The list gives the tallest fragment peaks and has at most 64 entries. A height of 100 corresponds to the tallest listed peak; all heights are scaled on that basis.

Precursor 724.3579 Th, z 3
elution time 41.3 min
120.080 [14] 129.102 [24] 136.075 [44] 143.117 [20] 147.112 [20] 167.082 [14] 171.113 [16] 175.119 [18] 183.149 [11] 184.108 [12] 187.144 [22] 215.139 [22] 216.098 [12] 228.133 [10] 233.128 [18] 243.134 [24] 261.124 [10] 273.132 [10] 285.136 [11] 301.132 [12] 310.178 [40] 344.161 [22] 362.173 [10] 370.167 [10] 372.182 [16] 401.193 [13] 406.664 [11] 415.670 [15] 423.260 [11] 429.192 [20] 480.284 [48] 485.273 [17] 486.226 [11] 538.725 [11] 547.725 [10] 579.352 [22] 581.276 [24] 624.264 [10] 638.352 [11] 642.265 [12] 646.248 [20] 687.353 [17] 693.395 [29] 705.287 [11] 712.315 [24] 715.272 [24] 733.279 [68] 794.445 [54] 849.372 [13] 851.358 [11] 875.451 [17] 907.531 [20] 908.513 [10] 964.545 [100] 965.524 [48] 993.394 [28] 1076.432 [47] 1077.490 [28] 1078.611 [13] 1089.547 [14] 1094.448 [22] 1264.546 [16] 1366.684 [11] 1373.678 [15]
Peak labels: 147.112 (y1 +K), 310.178 (y2 +Y), 423.260 (y3 +I), 480.284 (y4 +G), 579.352 (y5 +V), 693.395 (y6 +N), 794.445 (y7 +T), 907.531 (y8 +L), 964.545 (y9 +G), 429.192 (b4), 646.248 (b6 +GC(cam)), 733.279 (b7 +S), 415.670 (b8 2+ +P), 993.394 (b9 +Y), 1094.448 (b10 +T), 547.725 (b10 2+), 1264.546 (b12 +LG), 129.102 (y1-H2O), 715.272 (b7-H2O), 406.664 (b8-H2O 2+), 1076.432 (b10-H2O), 538.725 (b10-H2O 2+), 401.193 (a4), 143.117 (internal-LG-CO), 171.113 (internal-LG), 187.144 (internal-TL-CO), 215.139 (internal-TL), 216.098 (internal-TN), 233.128 (internal-PY-CO), 261.124 (internal-PY), 301.132 (internal-YH), 344.161 (internal-PYT-H2O), 362.173 (internal-PYT), 136.075 (imm Y)
Plausible peptides:
1. GAYHGC(cam)SPYTLGLTNVGIYK, confident
Mods: carbamidomethylation on C6
Formula: C98H147N25O29S
Precursor error: +0.1 ppm
Share of listed intensity explained: 65%
Cleavages seen: 15 of 19
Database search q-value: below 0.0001
Protein: Alanine--glyoxylate aminotransferase 2, mitochondrial (Agxt2, Q3UEG6)
Organism: Mus musculus
Stretches of unproven order: G1-H4, G5-C6

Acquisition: Organism: Mus musculus. Conditions of this sample: material: liver; extract: carbamyl-lysine peptide immunoenrichment. Digestion enzyme: trypsin. Precursors were fragmented using HCD; instrument: Orbitrap Fusion Lumos.